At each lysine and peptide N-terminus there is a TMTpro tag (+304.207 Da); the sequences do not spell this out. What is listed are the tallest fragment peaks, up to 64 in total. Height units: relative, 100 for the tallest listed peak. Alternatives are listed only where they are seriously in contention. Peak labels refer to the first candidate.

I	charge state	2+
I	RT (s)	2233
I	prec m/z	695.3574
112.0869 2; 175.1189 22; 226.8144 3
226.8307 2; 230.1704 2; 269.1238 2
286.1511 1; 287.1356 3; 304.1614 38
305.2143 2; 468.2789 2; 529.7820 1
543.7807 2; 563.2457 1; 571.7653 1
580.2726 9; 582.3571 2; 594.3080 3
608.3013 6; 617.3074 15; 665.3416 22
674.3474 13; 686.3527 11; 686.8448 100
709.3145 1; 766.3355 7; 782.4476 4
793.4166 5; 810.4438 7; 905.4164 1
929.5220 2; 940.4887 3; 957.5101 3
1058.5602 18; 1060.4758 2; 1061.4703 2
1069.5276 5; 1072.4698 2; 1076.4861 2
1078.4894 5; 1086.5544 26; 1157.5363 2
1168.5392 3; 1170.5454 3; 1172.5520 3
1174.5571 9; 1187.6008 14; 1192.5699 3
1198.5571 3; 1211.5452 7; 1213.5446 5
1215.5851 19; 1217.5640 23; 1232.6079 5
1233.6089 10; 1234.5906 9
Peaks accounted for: 175.1189 is y1 +R, 304.1614 is y2 +E, 580.2726 is y4 +FE, 709.3145 is y5 +E, 766.3355 is y6 +G, 468.2789 is b1 +Y, 810.4438 is b4 +RGE, 957.5101 is b5 +F, 1086.5544 is b6 +E, 543.7807 is b6++, 1215.5851 is b7 +E, 608.3013 is b7++, 286.1511 is y2-H2O, 287.1356 is y2-NH3, 563.2457 is y4-NH3, 905.4164 is y7-NH3, 793.4166 is b4-NH3, 940.4887 is b5-NH3, 1069.5276 is b6-NH3, 782.4476 is a4, 929.5220 is a5, 1058.5602 is a6, 1187.6008 is a7, 686.3527 is p-H2O++, 686.8448 is p-NH3++, 112.0869 is imm(R-NH3), 305.2143 is cleaved tag
Ranked matches:
#1 YRGEFEER - confident, 99%
PTMs: only the fixed ones; Elemental formula: C55[13C]7H93N15[15N]2O19; Calculated mass: 1388.7009 Da; Precursor mass error: -0.5 ppm; Share of listed intensity explained: 66%; Backbone bonds with an ion: 7 of 7; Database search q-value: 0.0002

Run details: Peptides were generated by digestion with trypsin. These spectra were measured on Orbitrap Fusion Lumos.